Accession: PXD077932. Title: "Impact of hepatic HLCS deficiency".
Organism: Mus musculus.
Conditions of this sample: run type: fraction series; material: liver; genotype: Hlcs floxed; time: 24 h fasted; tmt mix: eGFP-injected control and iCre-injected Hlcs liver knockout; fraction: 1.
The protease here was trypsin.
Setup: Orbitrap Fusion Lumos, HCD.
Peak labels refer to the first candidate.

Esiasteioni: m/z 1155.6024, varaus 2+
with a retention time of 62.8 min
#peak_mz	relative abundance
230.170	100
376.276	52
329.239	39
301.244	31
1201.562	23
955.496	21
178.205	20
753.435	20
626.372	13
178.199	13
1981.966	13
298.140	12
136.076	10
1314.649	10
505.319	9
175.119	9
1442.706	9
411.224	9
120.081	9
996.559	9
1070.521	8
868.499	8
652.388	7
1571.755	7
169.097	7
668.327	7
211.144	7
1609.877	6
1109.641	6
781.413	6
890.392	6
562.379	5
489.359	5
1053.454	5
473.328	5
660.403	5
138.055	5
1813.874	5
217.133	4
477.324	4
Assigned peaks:
- 376.276: y1 +K[+229.1629]
- 505.319: y2 +E
- 652.388: y3 +F
- 753.435: y4 +T
- 955.496: y6 +SD
- 1070.521: y7 +D
- 1201.562: y8 +M
- 1314.649: y9 +I
- 1442.706: y10 +Q
- 1571.755: y11 +E
- 1813.874: y13 +EL
- 1981.966: y15 +PA
- 329.239: b1 +[+229.1629]-V
- 626.372: b4 +PAE
- 868.499: b6 +LE
- 996.559: b7 +Q
- 1109.641: b8 +I
- 301.244: a1
- 169.097: int. PA
- 298.140: int. PAE
- 411.224: int. PAEL
- 668.327: int. PAELEQ
- 120.081: Imm-F
- 230.170: whole tag
Best candidate: [+229.1629]-VPAELEQIMDSDTFEK[+229.1629], confident, 99%
Molecular formula: C96[13C]8H166N20[15N]2O34S
Theoretical neutral mass: 2309.1867 Da
Error: +1.6 ppm
Intensity explained: 79%
Bond coverage: 13 of 15
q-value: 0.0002
Protein: CAAX prenyl protease 1 homolog (Zmpste24, Q80W54)
Residues: 51-66
Protein's organism: Mus musculus
Measured neutral mass: 2309.190 Da